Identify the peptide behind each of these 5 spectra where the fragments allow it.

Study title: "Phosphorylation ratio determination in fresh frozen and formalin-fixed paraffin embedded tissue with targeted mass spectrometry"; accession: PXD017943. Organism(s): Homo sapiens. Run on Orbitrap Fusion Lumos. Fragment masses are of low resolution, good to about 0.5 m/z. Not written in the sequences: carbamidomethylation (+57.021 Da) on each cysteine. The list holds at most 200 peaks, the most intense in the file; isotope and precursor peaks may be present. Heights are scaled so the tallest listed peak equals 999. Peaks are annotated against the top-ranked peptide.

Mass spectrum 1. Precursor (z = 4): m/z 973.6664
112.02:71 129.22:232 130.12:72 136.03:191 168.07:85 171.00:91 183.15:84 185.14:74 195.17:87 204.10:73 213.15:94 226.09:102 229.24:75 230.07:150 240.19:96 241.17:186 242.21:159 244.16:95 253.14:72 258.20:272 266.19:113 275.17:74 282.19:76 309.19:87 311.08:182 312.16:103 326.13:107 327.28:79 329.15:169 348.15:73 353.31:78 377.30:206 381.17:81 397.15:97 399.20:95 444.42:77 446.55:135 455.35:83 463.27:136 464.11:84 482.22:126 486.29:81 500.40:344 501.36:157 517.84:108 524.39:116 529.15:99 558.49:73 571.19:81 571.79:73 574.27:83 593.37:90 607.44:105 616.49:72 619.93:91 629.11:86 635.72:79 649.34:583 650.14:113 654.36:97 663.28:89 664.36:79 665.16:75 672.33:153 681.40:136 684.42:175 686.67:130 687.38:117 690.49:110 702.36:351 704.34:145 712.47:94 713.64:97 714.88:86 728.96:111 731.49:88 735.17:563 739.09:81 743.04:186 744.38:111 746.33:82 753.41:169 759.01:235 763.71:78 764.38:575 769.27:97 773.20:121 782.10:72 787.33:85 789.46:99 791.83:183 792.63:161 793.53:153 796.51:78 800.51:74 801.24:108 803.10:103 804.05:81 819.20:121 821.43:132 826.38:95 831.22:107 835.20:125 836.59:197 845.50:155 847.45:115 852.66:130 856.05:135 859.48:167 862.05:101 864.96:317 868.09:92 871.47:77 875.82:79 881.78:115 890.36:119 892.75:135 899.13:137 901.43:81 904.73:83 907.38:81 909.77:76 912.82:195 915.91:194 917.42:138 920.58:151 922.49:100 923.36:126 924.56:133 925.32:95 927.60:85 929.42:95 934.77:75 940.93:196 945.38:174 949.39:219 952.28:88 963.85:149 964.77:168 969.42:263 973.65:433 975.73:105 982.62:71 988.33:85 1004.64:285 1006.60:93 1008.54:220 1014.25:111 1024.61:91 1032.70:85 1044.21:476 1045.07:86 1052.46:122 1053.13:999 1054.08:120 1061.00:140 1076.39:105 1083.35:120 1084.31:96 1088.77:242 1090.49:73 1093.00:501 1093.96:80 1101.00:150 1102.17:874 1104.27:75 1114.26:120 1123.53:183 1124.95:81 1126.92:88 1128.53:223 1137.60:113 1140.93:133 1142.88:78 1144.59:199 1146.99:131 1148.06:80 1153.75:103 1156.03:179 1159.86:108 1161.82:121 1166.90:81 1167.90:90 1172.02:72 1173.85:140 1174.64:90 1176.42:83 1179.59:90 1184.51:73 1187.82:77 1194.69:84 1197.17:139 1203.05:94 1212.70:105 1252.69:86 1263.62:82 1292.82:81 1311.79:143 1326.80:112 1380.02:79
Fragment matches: y5 = 463.27, y7 +GE = 649.34, y8 +D = 764.38, y17²⁺ = 864.96, y21²⁺ = 1102.17, y21³⁺ = 735.17, y22²⁺ +A = 1137.60, b2 +QE = 258.20, b3 +A = 329.15, b7 = 702.36, b6 or y6-H2O = 574.27, y21-H3PO4²⁺ or y20²⁺ = 1053.13, y13 or y26-H3PO4²⁺ = 1292.82
Proposed sequence: QEASTGQS(ph)PEDHASLAPPLS(ph)PDHSSLEAKDGESGGSR
Probability correct: 0.70
Runners-up: QEAS(ph)TGQSPEDHASLAPPLS(ph)PDHSSLEAKDGESGGSR (0.15); QEASTGQSPEDHAS(ph)LAPPLS(ph)PDHSSLEAKDGESGGSR (0.05); QEAST(ph)GQSPEDHASLAPPLS(ph)PDHSSLEAKDGESGGSR (0.05)
Same sequence; the site is what is uncertain.

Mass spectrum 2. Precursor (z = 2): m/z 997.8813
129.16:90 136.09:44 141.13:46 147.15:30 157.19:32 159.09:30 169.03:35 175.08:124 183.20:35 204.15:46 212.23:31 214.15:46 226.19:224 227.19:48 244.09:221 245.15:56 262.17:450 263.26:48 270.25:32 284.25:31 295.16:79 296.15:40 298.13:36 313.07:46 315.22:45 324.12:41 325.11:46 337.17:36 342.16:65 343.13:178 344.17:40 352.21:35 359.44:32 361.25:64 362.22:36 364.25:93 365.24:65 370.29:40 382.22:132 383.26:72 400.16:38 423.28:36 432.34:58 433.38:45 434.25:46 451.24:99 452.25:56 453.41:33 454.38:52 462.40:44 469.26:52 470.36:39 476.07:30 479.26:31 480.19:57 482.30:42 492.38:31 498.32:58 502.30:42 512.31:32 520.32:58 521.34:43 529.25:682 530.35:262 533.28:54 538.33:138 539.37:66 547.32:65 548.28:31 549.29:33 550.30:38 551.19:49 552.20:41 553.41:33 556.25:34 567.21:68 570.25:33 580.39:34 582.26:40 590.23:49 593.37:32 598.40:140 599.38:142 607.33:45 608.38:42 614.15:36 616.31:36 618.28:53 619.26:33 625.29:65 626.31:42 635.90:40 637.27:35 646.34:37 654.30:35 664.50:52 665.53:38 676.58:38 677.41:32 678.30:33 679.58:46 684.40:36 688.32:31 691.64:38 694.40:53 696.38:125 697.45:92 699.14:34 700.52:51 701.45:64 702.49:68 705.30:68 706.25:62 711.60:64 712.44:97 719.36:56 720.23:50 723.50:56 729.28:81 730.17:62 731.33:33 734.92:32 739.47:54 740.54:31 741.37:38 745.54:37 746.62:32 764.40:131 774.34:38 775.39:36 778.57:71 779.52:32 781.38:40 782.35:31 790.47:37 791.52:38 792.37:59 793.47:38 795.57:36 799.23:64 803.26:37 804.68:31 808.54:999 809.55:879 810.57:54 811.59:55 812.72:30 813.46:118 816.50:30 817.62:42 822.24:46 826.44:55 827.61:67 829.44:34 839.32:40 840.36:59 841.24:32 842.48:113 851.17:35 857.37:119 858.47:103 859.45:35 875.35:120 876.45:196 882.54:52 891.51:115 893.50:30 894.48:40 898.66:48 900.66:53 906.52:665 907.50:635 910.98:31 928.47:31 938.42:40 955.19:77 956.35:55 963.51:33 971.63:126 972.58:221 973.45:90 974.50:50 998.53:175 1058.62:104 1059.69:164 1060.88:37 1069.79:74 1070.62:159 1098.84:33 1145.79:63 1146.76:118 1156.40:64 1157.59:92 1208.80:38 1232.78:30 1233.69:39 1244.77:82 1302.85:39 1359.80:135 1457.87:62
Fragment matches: y2 +SR = 262.17, y3 +V = 361.25, y4 +A = 432.34, y5 +P = 529.25, y6 +S(ph) = 696.38, y8 +PI = 906.52, b3 +SSS(ph) = 342.16, b5 +VG = 498.32, b8 +S(ph)SS = 839.32, y6-H3PO4 = 598.40, y8-H3PO4 = 808.54, y9-H3PO4 = 971.63, y10-H3PO4 = 1058.62, b3-H3PO4 = 244.09, b3-H2O = 324.12, b4-H3PO4 = 343.13, b5-H3PO4 = 400.16, b5-H2O = 480.19, b6-H3PO4 = 567.21, b7-H3PO4 = 654.30, b8-H3PO4 = 741.37, a2 = 147.15, b2 or y1 = 175.08, imm(Y) = 136.09, y5 iso1 = 530.35
Proposed sequence: SSS(ph)VGS(ph)SSSYPIS(ph)PAVSR
Probability correct: 0.25
Runners-up: SS(ph)SVGS(ph)SSSYPIS(ph)PAVSR (0.15); SSS(ph)VGSS(ph)SSYPIS(ph)PAVSR (0.15); SS(ph)SVGSS(ph)SSYPIS(ph)PAVSR (0.10); none of these (0.35)
Same sequence; the site is what is uncertain.

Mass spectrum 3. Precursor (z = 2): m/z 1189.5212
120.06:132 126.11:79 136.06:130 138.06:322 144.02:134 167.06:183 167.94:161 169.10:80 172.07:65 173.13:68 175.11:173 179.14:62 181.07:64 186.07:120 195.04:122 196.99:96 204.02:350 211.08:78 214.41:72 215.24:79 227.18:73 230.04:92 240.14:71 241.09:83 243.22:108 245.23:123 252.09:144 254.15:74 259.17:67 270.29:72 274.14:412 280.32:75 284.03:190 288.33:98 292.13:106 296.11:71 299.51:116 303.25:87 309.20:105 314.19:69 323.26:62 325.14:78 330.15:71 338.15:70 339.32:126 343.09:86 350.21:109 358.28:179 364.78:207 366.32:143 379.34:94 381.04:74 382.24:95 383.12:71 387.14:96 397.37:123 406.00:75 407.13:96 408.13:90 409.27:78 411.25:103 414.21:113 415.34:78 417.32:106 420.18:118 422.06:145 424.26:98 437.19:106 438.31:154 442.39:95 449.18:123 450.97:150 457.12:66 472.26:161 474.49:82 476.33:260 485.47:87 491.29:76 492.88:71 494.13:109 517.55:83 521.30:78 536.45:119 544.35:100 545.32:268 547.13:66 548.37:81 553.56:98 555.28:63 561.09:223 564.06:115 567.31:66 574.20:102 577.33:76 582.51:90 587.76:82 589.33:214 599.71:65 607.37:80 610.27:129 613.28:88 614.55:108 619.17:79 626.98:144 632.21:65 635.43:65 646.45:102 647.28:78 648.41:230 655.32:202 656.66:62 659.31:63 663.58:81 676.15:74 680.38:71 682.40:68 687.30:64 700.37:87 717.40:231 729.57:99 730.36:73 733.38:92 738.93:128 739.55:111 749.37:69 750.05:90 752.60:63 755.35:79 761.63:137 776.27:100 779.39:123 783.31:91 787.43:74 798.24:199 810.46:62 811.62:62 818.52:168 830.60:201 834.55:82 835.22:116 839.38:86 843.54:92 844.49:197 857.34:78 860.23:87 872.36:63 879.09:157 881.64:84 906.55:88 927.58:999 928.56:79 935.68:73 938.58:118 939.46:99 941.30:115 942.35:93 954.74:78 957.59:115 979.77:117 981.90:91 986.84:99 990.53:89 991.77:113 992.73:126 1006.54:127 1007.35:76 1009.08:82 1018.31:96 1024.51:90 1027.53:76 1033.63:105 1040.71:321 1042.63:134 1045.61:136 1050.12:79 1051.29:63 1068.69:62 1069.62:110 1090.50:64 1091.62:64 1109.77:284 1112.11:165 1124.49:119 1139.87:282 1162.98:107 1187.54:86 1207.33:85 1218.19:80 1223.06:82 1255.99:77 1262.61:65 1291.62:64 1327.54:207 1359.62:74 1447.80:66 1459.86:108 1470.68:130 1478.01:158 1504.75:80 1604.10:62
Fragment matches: y1 +R = 175.11, y2 +L = 288.33, y3 +E = 417.32, y4 +Q = 545.32, y5 +T = 646.45, y6 +A = 717.40, y7 +I = 830.60, y8 +P = 927.58, y9 +L = 1040.71, b2 +EP = 227.18, b3 +T(ph) = 408.13, b7 = 776.27, y2-H2O = 270.29, y6-NH3 = 700.37, y13-H3PO4 = 1504.75, y18-H3PO4²⁺ = 1027.53, b4-H3PO4 = 407.13, b5-H2O = 574.20, b6-H3PO4 = 607.37, b6-H2O = 687.30, y8 iso1 = 928.56
Proposed sequence: EPT(ph)PSIAS(ph)DIS(ph)LPIATQELR
Probability correct: 0.60
Runners-up: EPTPS(ph)IAS(ph)DIS(ph)LPIATQELR (0.25); EPT(ph)PS(ph)IASDIS(ph)LPIATQELR (0.10)
Same sequence; the site is what is uncertain.

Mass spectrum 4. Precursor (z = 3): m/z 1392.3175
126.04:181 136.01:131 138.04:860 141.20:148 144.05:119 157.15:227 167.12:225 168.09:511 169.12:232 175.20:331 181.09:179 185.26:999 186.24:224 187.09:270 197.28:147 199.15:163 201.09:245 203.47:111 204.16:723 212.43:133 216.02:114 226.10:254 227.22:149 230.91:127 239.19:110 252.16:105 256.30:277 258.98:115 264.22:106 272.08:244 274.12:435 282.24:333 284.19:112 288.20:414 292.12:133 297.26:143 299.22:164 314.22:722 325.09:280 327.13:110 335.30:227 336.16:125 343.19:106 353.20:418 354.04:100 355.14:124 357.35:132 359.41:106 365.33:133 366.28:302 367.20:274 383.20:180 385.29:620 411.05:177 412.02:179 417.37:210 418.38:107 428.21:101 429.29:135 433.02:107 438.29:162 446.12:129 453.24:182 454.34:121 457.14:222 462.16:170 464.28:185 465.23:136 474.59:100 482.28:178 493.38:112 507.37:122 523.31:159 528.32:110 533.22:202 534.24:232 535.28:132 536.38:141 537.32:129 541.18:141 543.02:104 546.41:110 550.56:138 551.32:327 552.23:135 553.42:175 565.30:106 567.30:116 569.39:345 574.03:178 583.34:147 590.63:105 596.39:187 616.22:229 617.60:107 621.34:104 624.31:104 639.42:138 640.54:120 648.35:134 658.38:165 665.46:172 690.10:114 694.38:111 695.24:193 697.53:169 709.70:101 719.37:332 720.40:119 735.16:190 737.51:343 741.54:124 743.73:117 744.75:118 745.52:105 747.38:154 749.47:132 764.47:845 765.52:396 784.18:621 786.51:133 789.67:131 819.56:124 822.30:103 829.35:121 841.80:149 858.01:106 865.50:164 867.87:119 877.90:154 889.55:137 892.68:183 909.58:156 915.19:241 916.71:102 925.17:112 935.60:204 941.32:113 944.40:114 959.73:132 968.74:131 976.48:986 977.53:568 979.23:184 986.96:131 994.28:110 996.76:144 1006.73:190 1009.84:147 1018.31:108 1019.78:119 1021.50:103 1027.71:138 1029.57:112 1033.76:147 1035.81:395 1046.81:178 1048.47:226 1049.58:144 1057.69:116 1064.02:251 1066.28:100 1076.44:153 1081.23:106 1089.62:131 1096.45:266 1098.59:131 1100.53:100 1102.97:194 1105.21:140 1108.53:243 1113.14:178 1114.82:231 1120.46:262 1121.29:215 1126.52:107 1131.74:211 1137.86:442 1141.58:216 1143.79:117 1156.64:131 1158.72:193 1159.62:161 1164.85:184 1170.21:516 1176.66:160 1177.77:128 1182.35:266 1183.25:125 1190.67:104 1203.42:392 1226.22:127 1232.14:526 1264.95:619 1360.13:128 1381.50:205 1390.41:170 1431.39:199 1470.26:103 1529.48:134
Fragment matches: y1 +R = 175.20, y2 +L = 288.20, y3 +E = 417.37, y4 +E = 546.41, y6 +FA = 764.47, y8 +PD = 976.48, y13²⁺ = 784.18, y20²⁺ = 1113.14, y34³⁺ = 1232.14, b2 +LA = 185.26, b3 +E = 314.22, b4 +A = 385.29, b5 +P = 482.28, b6 +S = 569.39, b8 +PA = 737.51, b10 +PT = 935.60, y4-H2O = 528.32, y9-NH3 = 1126.52, b5-H2O = 464.28, b6-H2O = 551.32, y1-H2O or a2 = 157.15, b6-H2O iso1 = 552.23, y6 iso1 = 765.52, y8 iso1 = 977.53
Proposed sequence: LAEAPSPAPTPSPT(ph)PVEDLGPQTSTSPGRLS(ph)PDFAEELR
Probability correct: 0.30
Runners-up: LAEAPSPAPTPS(ph)PTPVEDLGPQTSTSPGRLS(ph)PDFAEELR (0.30); LAEAPSPAPTPSPT(ph)PVEDLGPQTSTS(ph)PGRLSPDFAEELR (0.10); LAEAPSPAPTPS(ph)PTPVEDLGPQTSTS(ph)PGRLSPDFAEELR (0.10); none of these (0.20)
Same sequence; the site is what is uncertain.

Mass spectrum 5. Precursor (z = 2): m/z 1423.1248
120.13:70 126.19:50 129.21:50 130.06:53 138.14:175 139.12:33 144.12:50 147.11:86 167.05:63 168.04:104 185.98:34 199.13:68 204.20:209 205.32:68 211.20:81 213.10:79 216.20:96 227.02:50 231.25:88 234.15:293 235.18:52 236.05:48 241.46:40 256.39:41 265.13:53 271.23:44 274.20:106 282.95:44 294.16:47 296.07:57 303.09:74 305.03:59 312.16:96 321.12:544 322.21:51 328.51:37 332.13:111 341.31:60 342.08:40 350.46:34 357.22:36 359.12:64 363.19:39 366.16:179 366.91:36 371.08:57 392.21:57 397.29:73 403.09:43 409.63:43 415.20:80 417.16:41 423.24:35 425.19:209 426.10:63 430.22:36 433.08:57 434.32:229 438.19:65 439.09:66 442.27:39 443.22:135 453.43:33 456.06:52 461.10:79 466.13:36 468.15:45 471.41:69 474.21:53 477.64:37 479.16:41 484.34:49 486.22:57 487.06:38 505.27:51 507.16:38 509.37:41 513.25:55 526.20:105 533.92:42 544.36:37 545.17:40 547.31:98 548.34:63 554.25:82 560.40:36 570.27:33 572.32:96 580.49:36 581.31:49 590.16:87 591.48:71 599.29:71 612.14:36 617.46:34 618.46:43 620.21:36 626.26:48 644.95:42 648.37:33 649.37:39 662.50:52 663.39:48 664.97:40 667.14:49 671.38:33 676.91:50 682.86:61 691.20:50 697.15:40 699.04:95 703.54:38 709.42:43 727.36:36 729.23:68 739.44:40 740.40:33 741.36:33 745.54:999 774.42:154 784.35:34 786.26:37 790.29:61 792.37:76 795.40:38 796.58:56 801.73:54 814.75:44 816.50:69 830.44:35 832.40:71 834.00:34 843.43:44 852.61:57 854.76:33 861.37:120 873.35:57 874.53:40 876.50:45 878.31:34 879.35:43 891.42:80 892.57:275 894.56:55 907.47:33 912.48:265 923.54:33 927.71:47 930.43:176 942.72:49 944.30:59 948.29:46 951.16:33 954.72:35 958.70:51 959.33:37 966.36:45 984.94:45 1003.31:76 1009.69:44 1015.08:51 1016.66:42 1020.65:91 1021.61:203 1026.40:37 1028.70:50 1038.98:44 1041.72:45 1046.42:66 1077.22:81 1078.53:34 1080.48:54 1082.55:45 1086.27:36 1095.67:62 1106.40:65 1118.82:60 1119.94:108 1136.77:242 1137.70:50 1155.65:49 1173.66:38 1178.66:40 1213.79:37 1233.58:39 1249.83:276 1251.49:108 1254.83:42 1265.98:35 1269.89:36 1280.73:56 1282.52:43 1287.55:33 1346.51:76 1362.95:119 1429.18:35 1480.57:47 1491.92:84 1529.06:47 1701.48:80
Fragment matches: y1 +K = 147.11, y2 +S = 234.15, y3 +S = 321.12, y4 +I = 434.32, y5 +L = 547.31, y6 +T = 648.37, y7 +P = 745.54, y8 +F = 892.57, y9 +E = 1021.61, y10 +D = 1136.77, y11 +I = 1249.83, y12 +I = 1362.95, y13 +E = 1491.92, y19²⁺ = 1119.94, b2 +ET = 231.25, y2-H2O = 216.20, b2-H2O = 213.10, b4-H2O = 443.22, b5-H2O = 590.16, b7-H2O = 792.37, b8-H3PO4 = 879.35, b8-H2O = 959.33, b9-H3PO4 = 1046.42, a3 = 332.13, imm(F) = 120.13, y10 iso1 = 1137.70
Proposed sequence: ETETFSDS(ph)S(ph)PIEIIDEFPTLISSK
Probability correct: 0.40
Runners-up: ETETFS(ph)DSS(ph)PIEIIDEFPTLISSK (0.40); ETETFS(ph)DS(ph)SPIEIIDEFPTLISSK (0.10); ETET(ph)FSDSS(ph)PIEIIDEFPTLISSK (0.05)
Same sequence; the site is what is uncertain.